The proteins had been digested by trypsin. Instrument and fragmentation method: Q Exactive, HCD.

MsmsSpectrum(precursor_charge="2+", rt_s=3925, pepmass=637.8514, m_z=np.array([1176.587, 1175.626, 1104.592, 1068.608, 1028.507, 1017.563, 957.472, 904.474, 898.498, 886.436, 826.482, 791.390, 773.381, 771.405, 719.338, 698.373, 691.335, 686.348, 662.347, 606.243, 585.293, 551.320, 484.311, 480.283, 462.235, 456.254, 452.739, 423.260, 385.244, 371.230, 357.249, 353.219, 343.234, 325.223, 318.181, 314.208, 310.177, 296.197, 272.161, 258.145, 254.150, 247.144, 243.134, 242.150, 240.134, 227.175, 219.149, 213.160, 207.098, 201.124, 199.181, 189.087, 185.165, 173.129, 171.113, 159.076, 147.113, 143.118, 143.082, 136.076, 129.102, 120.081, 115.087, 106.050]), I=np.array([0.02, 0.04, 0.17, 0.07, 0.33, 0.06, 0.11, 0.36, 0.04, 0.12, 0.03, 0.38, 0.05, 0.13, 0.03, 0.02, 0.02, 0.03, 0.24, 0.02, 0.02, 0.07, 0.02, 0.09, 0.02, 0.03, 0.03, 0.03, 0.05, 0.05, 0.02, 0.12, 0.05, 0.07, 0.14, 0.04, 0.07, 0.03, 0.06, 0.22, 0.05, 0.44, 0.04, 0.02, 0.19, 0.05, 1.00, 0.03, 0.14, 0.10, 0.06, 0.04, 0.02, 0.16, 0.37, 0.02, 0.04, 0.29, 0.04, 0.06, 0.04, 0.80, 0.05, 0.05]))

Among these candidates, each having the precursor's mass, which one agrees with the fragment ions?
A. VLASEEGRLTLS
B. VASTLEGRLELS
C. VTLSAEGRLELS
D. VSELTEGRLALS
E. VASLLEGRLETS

Answer: E

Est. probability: 99%
Matched peaks:
  106.050 y1
  143.118 a2
  171.113 b2
  189.087 y2-H2O
  207.098 y2
  240.134 b3-H2O
  254.150 int ASL-H2O
  258.145 b3
  272.161 int ASL
  296.197 int SLL-H2O
  314.208 int SLL
  343.234 a4
  353.219 b4-H2O
  371.230 b4
  385.244 int ASLL
  452.739 y8(2+)
  456.254 int LEGR
  484.311 b5
  662.347 y6
  773.381 y7-H2O
  791.390 y7
  826.482 b8
  904.474 y8
  1017.563 y9
  1068.608 b10
  1104.592 y10
  1175.626 y11